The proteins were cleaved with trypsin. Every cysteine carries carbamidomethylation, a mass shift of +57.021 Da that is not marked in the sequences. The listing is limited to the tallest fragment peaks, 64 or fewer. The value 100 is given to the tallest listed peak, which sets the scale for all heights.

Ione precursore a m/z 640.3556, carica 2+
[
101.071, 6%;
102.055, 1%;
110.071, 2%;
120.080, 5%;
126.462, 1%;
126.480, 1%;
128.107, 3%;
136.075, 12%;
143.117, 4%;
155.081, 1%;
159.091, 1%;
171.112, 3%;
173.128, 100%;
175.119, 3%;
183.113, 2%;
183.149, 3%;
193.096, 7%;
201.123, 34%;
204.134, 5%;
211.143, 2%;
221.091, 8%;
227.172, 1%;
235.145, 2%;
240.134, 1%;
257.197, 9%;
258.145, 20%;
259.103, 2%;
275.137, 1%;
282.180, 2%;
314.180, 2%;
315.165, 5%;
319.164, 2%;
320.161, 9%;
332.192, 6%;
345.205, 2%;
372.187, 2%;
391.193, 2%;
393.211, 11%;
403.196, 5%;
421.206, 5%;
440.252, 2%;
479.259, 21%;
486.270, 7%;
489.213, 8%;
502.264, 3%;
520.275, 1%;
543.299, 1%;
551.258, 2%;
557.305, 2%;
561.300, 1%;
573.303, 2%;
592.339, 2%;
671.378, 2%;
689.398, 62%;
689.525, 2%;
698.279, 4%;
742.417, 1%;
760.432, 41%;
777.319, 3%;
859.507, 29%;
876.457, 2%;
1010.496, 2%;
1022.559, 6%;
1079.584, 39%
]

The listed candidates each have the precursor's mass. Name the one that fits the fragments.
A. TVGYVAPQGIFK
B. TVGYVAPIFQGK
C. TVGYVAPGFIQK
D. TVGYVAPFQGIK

Candidate B.

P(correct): 0.99
Assigned peaks: immonium Q 101.071 | immonium F 120.080 | immonium Y 136.075 | internal VA-CO 143.117 | internal VA 171.112 | a(2) 173.128 | b(2)-H2O 183.113 | internal PI-CO 183.149 | internal GY-CO 193.096 | b(2) 201.123 | y(2) 204.134 | internal PI 211.143 | internal GY 221.091 | b(3)-H2O 240.134 | b(3) 258.145 | internal API 282.180 | y(3)-H2O 314.180 | y(3)-NH3 315.165 | internal VGY 320.161 | y(3) 332.192 | y(6)²⁺ 345.205 | internal GYVA 391.193 | a(4) 393.211 | b(4)-H2O 403.196 | b(4) 421.206 | y(4) 479.259 | internal PIFQ 486.270 | b(5)-H2O 502.264 | b(5) 520.275 | b(6)-H2O 573.303 | y(5) 592.339 | y(6) 689.398 | y(7) 760.432 | y(8) 859.507 | y(9) 1022.559 | y(10) 1079.584